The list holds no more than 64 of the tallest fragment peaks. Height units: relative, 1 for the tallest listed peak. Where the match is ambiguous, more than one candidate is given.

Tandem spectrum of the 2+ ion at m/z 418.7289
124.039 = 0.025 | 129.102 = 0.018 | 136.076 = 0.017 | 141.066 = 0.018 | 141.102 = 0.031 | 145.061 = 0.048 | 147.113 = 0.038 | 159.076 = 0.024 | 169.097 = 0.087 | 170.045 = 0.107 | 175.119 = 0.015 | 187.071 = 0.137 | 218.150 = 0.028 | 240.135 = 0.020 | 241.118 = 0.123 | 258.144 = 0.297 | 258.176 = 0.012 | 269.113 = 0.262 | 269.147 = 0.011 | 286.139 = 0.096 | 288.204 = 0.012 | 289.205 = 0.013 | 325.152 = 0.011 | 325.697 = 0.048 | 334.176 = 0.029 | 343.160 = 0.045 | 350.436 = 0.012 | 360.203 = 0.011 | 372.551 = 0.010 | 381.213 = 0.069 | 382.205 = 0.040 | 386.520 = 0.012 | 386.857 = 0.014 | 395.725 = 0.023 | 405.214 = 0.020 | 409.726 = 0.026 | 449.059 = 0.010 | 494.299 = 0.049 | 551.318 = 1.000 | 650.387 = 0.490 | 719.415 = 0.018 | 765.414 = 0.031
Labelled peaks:
mz,ion
129.102,y1-H2O
136.076,immonium Y
147.113,y1
159.076,a2
187.071,b2
218.150,y2
258.144,a3
286.139,b3
325.152,b4-H2O
325.697,y6++
334.176,GIY internal
343.160,b4
381.213,y3
405.214,GIYA internal
409.726,precursor-H2O++
494.299,y4
551.318,y5
650.387,y6
765.414,y7
ID: ADVGIYAK
Assignment confidence: near certain
Modifications: none
Formula: C38H61N9O12
Monoisotopic mass: 835.4440 Da
Neutral mass: 835.443 Da
Residues whose order the peaks leave open: none

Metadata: Fragment ions were generated by HCD. No biological sample was used; the peptides were synthesised.